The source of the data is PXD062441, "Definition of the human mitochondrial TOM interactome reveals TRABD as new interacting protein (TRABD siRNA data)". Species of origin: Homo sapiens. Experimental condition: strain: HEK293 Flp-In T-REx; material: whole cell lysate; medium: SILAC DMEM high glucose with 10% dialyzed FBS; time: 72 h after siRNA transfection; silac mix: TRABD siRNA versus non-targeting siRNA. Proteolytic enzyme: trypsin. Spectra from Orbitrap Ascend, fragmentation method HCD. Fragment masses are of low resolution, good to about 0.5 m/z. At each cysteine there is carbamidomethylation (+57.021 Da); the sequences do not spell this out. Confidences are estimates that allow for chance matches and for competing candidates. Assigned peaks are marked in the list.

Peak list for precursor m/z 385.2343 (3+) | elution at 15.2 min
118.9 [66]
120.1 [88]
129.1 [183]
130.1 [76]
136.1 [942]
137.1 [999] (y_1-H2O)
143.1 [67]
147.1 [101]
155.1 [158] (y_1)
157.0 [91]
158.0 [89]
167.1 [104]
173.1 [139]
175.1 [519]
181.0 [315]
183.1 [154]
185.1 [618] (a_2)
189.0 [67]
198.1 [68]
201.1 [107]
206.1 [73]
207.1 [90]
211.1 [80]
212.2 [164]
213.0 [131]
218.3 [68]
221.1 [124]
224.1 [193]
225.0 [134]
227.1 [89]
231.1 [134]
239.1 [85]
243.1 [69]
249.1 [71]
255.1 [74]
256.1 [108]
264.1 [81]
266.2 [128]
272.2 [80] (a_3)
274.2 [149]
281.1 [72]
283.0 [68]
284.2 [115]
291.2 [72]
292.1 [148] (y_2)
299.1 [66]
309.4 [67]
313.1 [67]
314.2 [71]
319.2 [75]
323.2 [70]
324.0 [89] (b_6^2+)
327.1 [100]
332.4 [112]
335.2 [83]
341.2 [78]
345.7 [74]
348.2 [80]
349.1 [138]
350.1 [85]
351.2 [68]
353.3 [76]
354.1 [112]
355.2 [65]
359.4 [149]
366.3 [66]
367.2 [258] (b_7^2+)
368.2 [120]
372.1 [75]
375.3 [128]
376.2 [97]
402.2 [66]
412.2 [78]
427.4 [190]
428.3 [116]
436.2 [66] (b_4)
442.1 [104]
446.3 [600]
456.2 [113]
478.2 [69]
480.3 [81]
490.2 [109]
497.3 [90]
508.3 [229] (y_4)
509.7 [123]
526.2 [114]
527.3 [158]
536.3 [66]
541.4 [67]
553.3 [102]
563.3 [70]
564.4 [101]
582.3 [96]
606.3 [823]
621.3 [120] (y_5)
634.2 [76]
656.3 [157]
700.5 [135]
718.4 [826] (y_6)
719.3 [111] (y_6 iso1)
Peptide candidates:
1. VISK(+8)PISEHK(+8), confident
Modifications: a heavy SILAC label on K4 and a heavy SILAC label on K10; Elemental formula: C39[13C]12H88N10[15N]4O15; Backbone bonds with an ion: 6 of 9; Protein match: NAD-dependent malic enzyme, mitochondrial (ME2, P23368); Location: 297-306; Organism: Homo sapiens; Stretches of unproven order: V1-K4